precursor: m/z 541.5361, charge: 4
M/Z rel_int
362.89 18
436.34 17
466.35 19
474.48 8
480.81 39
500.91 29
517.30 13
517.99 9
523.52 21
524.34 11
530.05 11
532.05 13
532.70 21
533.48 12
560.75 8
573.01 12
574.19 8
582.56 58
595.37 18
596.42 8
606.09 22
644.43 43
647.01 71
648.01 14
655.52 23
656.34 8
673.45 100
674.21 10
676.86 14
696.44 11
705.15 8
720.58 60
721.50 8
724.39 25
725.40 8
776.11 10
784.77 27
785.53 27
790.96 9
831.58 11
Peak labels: 647.01 [y11++] | 720.58 [y12++ +F] | 480.81 [y12+++] | 784.77 [y13++ +E] | 466.35 [b4] | 595.37 [b5 +E] | 724.39 [b6 +E] | 362.89 [b6++] | 436.34 [b7++ +F] | 831.58 [b13++] | 673.45 [b17+++] | 560.75 [y14-H2O+++] | 500.91 [y9++ or b8++] | 582.56 [y10++ or b9++] | 596.42 [b5 13C] | 725.40 [b6 13C]
Assignment: RVPLEEFEYRIDNVNAAK - good, 90%
Molecular formula: C96H151N27O30
Theoretical neutral mass: 2162.1120 Da
Precursor error: +1.5 ppm
Share of listed intensity explained: 60%
Order taken from the database: R1-L4, E8-N13, V14-A17

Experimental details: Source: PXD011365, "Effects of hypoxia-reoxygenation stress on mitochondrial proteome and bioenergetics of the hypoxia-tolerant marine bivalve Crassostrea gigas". Material from Magallana gigas was analysed. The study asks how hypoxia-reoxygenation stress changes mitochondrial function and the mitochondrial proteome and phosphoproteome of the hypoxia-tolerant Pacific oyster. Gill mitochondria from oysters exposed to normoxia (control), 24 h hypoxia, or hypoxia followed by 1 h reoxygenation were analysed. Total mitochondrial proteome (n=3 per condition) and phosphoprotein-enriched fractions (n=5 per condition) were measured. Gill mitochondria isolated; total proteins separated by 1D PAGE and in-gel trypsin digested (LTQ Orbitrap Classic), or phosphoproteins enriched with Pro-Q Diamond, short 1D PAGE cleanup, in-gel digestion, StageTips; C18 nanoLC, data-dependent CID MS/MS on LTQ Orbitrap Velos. The sample: material: gill mitochondria; extract: phosphoprotein-enriched mitochondrial proteins. The sample was digested using trypsin. Fragments were measured at unit resolution, so match them within 0.5 m/z.